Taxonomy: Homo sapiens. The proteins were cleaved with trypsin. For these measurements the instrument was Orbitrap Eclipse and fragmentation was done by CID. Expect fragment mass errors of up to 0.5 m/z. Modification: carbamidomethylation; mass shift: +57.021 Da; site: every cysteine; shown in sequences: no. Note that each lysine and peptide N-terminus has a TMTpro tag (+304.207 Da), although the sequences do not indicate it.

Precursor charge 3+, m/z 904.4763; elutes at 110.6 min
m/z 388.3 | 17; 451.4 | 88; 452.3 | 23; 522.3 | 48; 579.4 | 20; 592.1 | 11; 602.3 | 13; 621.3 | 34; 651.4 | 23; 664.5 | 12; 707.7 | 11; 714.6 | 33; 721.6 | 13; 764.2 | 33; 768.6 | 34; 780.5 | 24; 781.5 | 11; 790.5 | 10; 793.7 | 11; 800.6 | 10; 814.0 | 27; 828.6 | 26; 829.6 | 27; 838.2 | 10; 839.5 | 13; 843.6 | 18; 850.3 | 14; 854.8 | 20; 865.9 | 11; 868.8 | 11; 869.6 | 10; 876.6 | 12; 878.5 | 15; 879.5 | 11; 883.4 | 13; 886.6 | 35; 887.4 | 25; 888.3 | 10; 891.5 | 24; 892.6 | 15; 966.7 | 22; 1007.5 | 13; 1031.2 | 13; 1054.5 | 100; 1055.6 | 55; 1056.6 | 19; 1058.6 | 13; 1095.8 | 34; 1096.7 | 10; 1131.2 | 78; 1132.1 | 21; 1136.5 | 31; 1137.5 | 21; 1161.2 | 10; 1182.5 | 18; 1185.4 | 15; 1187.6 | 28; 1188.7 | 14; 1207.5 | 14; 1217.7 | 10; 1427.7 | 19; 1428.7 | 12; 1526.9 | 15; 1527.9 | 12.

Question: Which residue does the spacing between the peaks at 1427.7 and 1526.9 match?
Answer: The difference is 99.2, which corresponds to valine (V), residue mass 99.1.

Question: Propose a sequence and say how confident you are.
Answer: MVNELYPYIVEFEEEAK
Posterior probability: 99%

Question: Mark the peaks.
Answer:
m/z 451.4: y1
m/z 452.3: y1 13C
m/z 522.3: y2
m/z 621.3: a3
m/z 651.4: y3
m/z 714.6: b9++
m/z 764.2: b10++
m/z 780.5: y4
m/z 781.5: y4 13C
m/z 828.6: b11++
m/z 829.6: y11++
m/z 891.5: b5
m/z 892.6: b5 13C
m/z 966.7: b13++
m/z 1031.2: b14++
m/z 1054.5: b6
m/z 1055.6: b6 13C
m/z 1056.6: y6
m/z 1095.8: b15++
m/z 1131.2: b16++
m/z 1427.7: b9
m/z 1428.7: b9 13C
m/z 1526.9: b10
m/z 1527.9: b10 13C

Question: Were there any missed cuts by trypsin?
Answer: No missed sites.